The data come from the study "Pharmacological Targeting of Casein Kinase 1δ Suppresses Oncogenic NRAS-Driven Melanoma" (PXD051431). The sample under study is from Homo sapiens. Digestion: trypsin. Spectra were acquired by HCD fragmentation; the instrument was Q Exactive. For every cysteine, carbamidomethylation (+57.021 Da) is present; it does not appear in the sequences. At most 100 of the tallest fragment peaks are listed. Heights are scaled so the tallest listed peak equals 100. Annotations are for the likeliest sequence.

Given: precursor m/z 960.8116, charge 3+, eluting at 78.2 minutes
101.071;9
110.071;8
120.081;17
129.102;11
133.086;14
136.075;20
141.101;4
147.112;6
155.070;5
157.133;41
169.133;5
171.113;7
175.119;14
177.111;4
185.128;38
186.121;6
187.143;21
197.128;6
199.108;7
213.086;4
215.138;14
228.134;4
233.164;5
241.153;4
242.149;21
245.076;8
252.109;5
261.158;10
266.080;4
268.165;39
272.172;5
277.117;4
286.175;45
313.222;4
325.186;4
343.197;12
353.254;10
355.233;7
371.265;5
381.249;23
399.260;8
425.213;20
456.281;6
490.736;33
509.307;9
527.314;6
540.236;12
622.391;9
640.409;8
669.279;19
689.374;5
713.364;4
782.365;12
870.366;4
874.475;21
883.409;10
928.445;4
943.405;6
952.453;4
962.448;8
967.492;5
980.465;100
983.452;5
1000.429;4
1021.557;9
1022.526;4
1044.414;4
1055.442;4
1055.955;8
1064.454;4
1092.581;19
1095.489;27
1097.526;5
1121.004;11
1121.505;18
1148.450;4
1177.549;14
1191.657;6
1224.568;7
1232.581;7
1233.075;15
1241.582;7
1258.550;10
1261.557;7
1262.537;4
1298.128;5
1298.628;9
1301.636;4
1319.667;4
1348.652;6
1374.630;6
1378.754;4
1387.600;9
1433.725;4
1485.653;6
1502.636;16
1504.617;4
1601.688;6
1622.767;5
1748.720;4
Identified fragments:
175.119 y1
425.213 y3
540.236 y4
669.279 y5
782.365 y6
883.409 y7
980.465 y8
490.736 y8(2+)
1095.489 y9
1258.550 y10
1387.600 y11
1502.636 y12
1601.688 y13
943.405 y15(2+)
1000.429 y16(2+)
1064.454 y17(2+)
1121.004 y18(2+)
1177.549 y19(2+)
1241.582 y20(2+)
1298.128 y21(2+)
1348.652 y22(2+)
185.128 b2
286.175 b3
399.260 b4
527.314 b5
640.409 b6
962.448 y8-H2O
1055.442 y17-H2O(2+)
1055.955 y17-NH3(2+)
1232.581 y20-H2O(2+)
1233.075 y20-NH3(2+)
268.165 b3-H2O
381.249 b4-H2O
509.307 b5-H2O
622.391 b6-H2O
157.133 a2
371.265 a4
171.113 PT-CO internal
187.143 LT-CO internal
197.128 LT-H2O internal
199.108 PT internal
213.086 DP internal
215.138 LT internal
242.149 IQ internal
245.076 DE internal
252.109 NH internal
325.186 TIQ-H2O internal
343.197 TIQ internal
355.233 IQL internal
456.281 LTIQ internal
101.071 imm. Q
110.071 imm. H
120.081 imm. F
136.075 imm. Y
1121.505 y18(2+) 13C
1298.628 y21(2+) 13C
Top candidate: ALTIQLIQNHFVDEYDPTIEDSYR
Confidence: 0.99
Modifications: none
Elemental formula: C129H194N32O43
Monoisotopic mass: 2879.3978 Da
Error: +5.3 ppm
Matched intensity: 75%
Residues the ladder does not order: A1-L2, H10-F11, S22-Y23